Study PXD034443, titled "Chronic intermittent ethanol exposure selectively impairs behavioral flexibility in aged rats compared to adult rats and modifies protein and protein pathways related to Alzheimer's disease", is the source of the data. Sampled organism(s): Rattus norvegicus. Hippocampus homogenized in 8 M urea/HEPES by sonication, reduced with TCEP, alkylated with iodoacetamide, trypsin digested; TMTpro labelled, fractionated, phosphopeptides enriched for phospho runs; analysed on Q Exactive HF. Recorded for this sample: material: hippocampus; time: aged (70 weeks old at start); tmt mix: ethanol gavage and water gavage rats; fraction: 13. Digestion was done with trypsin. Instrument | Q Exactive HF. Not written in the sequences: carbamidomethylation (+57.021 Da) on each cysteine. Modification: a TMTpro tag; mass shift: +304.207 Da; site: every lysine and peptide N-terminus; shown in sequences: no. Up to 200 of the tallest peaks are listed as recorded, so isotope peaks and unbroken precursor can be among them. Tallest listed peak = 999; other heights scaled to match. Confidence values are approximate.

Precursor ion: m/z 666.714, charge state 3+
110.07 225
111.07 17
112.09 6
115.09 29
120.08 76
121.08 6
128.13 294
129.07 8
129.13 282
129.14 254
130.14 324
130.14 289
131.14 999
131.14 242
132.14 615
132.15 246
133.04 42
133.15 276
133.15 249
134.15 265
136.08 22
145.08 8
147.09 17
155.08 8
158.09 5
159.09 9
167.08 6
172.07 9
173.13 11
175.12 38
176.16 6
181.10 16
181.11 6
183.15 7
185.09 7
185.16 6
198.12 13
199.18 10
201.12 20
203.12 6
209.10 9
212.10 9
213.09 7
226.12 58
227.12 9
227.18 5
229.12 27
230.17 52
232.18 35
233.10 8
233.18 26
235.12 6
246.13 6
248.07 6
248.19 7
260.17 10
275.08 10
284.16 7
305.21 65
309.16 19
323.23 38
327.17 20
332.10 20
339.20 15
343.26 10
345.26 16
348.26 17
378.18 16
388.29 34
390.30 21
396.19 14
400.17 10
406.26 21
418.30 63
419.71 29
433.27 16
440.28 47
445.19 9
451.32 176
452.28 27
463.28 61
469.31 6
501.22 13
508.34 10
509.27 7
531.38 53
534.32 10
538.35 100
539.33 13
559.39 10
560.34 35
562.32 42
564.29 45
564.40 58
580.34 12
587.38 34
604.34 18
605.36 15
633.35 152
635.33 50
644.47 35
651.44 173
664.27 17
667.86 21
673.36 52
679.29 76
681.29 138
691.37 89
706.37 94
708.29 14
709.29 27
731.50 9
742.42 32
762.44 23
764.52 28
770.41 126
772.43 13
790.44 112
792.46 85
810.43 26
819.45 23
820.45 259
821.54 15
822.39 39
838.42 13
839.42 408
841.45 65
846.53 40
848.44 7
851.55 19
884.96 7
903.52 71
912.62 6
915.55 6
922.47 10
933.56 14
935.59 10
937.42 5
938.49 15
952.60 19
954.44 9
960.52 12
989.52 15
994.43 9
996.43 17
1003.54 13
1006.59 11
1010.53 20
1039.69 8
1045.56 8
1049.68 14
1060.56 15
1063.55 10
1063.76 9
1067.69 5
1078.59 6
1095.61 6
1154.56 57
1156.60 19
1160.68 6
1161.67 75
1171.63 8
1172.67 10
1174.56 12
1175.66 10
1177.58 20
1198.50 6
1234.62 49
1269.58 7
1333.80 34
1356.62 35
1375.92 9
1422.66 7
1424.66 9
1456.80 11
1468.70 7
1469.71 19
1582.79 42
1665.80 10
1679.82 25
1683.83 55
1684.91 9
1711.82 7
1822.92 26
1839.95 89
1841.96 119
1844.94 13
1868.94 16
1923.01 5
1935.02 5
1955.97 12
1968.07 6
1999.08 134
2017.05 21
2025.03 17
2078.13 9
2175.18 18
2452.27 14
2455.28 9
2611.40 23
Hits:
  QGNSVLCNGLSLK (very high)
Molecular formula: C73[13C]14H150N20[15N]4O26S
Calculated monoisotopic mass: 1997.1225 Da
Share of listed intensity explained: 52%
Bonds covered: 11 of 12
Protein's organism: Rattus norvegicus
Measured neutral mass: 1997.120 Da
Identified fragments: 131.14 reporter ion, 132.14 reporter ion, 130.14 reporter ion, 128.13 reporter ion, 130.14 reporter ion, 129.13 reporter ion, 133.15 reporter ion, 134.15 reporter ion, 129.14 reporter ion, 133.15 reporter ion, 132.15 reporter ion, 131.14 reporter ion, 451.32 y1, 651.44 y3, 790.44 b5, 691.37 b4, 903.52 b6, 305.21 tag ion, 564.40 y2, 673.36 b4-H2O, 1234.62 b9, 133.04 Imm-C(cam), 764.52 y4, 762.44 a5, 604.34 b3, 433.27 b1, 821.54 y5, 772.43 b5-H2O, 1063.55 b7, 935.59 y6, 1095.61 y7, 1078.59 y7-NH3